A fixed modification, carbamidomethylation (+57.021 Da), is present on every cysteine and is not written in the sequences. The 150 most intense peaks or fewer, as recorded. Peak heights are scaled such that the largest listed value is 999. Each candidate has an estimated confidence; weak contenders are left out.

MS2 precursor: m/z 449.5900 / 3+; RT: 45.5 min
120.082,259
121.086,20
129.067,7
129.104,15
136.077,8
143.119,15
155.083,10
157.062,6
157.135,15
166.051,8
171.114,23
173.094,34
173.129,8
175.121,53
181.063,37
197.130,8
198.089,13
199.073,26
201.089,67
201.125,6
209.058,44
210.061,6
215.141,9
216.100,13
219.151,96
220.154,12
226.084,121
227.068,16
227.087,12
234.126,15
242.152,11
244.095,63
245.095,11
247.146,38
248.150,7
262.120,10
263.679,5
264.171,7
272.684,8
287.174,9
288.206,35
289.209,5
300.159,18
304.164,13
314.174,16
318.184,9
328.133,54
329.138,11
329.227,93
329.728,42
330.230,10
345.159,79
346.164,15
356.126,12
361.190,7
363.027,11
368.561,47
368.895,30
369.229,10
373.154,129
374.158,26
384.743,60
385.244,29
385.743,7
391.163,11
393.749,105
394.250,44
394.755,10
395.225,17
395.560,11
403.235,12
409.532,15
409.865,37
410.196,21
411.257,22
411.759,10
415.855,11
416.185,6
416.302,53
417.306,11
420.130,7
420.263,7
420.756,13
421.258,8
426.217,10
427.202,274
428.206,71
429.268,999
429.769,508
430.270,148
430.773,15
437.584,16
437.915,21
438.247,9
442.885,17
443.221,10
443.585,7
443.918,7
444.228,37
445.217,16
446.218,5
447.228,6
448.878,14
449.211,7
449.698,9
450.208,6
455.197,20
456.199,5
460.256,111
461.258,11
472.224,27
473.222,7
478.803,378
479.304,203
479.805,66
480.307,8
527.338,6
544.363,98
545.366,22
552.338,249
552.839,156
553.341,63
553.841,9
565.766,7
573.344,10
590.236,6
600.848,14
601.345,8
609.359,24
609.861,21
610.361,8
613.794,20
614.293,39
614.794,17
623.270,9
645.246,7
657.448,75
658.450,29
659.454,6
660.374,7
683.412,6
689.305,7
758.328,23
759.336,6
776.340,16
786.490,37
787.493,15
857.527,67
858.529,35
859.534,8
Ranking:
1. ENFVAEIQKRL | 99%
Molecular formula: C60H99N17O18 | Calculated mass: 1345.7354 Da | Mass error: +9.5 ppm | Share of listed intensity explained: 77% | Backbone bonds with an ion: 9 of 10 | Protein's organism: Homo sapiens | Measured neutral mass: 1345.748 Da
Peak identities: 429.268 y7^2+, 429.769 y7^2+ isotope, 478.803 y8^2+, 120.082 immonium F, 552.338 y9^2+, 479.304 y8^2+ isotope, 552.839 y9^2+ isotope, 430.270 y7^2+ 2nd isotope, 373.154 b3-18, 226.084 b2-18, 393.749 y6^2+, 544.363 y4, 219.151 int. FV-28, 329.227 y5^2+, 657.448 y5, 857.527 y7, 201.089 int. AE, 479.805 y8^2+ 2nd isotope, 244.095 b2, 553.341 y9^2+ 2nd isotope, 384.743 y6-18^2+, 416.302 y3, 368.561 y9^3+, 394.250 y6^2+ isotope, 329.728 y5^2+ isotope, 247.146 int. FV, 786.490 y6, 288.206 y2, 858.529 y7 isotope, 173.094 int. AE-28, 368.895 y9^3+ isotope, 385.244 y6-18^2+ isotope, 658.450 y5 isotope, 472.224 b4-18, 374.158 b3-18 isotope, 609.359 y10^2+, 171.114 int. VA, 545.366 y4 isotope, 609.861 y10^2+ isotope, 121.086 immonium F isotope, 300.159 int. VAE, 227.068 b2-17, 314.174 int. AEI, 234.126 int. NF-28, 143.119 int. VA-28, 787.493 y6 isotope, 430.773 y7^2+ 3rd isotope, 600.848 y10-17^2+, 420.756 y7-17^2+, 216.100 a2, 227.087 b2-18 isotope, 220.154 int. FV-28 isotope, 391.163 b3, 417.306 y3 isotope, 242.152 int. IQ, 394.755 y6^2+ 2nd isotope, 262.120 int. NF, 330.230 y5^2+ 2nd isotope, 369.229 y9^3+ 2nd isotope, 553.841 y9^2+ 3rd isotope, 318.184 int. FVA, 859.534 y7 2nd isotope, 601.345 y10-17^2+ isotope, 480.307 y8^2+ 3rd isotope, 272.684 y4^2+, 610.361 y10^2+ 2nd isotope, 421.258 y7-17^2+ isotope, 473.222 b4-18 isotope, 385.743 y6-18^2+ 2nd isotope, 264.171 y4-17^2+, 420.263 y7-18^2+, 443.585 prec-18^3+, 443.918 prec-18^3+ isotope, 361.190 int. NFV, 248.150 int. FV isotope, 527.338 y4-17, 447.228 int. FVAE, 659.454 y5 2nd isotope, 289.209 y2 isotope

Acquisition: The origin of the sample is Homo sapiens. Fragmentation by HCD.